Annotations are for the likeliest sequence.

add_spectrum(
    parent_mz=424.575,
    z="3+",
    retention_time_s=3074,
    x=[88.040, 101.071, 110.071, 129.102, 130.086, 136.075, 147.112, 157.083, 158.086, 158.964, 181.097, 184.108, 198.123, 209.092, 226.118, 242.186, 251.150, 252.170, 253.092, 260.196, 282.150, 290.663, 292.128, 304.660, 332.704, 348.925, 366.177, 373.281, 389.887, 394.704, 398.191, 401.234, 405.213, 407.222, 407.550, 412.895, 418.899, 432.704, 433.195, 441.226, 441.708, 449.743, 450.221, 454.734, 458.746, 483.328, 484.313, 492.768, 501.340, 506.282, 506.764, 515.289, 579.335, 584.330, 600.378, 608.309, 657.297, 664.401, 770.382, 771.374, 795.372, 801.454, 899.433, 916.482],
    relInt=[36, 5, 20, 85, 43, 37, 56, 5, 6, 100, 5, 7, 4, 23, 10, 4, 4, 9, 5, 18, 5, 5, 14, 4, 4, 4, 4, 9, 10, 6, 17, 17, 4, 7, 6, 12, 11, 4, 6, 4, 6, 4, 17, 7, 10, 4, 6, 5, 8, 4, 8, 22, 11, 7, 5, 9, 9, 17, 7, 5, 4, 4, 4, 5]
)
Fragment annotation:
147.112: y1
260.196: y2
373.281: y3
501.340: y4
664.401: y5
332.704: y5^2
801.454: y6
401.234: y6^2
916.482: y7
458.746: y7^2
515.289: y8^2
579.335: y9^2
608.309: b5
304.660: b5^2
771.374: b6
899.433: b7
450.221: b7^2
506.764: b8^2
129.102: y1-18
130.086: y1-17
242.186: y2-18
483.328: y4-18
484.313: y4-17
449.743: y7-18^2
506.282: y8-18^2
226.118: b2-17
441.708: b7-17^2
418.899: p-17^3
253.092: int DH
292.128: int YQ
366.177: int LDH
405.213: int YQI
88.040: immonium D
101.071: immonium Q
110.071: immonium H
136.075: immonium Y
Putative peptide: NKLDHYQILK, very high
Mods: none
Molecular formula: C58H94N16O16
Matched intensity: 64%
Stretches of unproven order: none

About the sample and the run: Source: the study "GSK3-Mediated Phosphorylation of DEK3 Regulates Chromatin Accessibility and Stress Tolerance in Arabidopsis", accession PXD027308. The sample material stems from Arabidopsis thaliana. Proteins were digested with trypsin. Precursors were fragmented using HCD; instrument: Q Exactive.